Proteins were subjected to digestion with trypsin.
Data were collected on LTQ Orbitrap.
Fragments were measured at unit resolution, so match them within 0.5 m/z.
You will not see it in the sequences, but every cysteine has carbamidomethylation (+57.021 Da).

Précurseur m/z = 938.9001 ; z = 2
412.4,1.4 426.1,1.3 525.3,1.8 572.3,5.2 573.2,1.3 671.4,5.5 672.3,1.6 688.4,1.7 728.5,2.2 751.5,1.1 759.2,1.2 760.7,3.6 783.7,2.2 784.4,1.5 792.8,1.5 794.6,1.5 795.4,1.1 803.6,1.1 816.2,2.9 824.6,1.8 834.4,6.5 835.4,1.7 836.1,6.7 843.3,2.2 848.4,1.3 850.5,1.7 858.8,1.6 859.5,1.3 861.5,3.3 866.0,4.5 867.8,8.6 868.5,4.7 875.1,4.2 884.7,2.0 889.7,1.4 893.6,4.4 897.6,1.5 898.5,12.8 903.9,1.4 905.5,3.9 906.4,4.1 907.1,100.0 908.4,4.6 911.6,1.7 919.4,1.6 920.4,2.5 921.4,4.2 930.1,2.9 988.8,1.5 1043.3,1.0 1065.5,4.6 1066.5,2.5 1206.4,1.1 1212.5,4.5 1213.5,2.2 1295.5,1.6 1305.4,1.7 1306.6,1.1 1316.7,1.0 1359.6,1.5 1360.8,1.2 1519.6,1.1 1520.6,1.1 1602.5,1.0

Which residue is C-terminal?
Lysine [K].

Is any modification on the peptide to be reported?
Yes, report oxidation on M6.

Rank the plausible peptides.
AASQCM(ox)FCAYVCHKK [confident, 99%]

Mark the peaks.
572.3 is y4+, 573.2 is y4+ 13C, 671.4 is y5+, 672.3 is y5+ 13C, 834.4 is y6+, 835.4 is y6+ 13C, 866.0 is b14++, 867.8 is y13++, 905.5 is y7+, 1065.5 is y8+, 1066.5 is y8+ 13C, 1212.5 is y9+, 1213.5 is y9+ 13C

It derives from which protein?
PDZ domain-containing protein 8 (Pdzd8, B9EJ80), residues 858 to 872.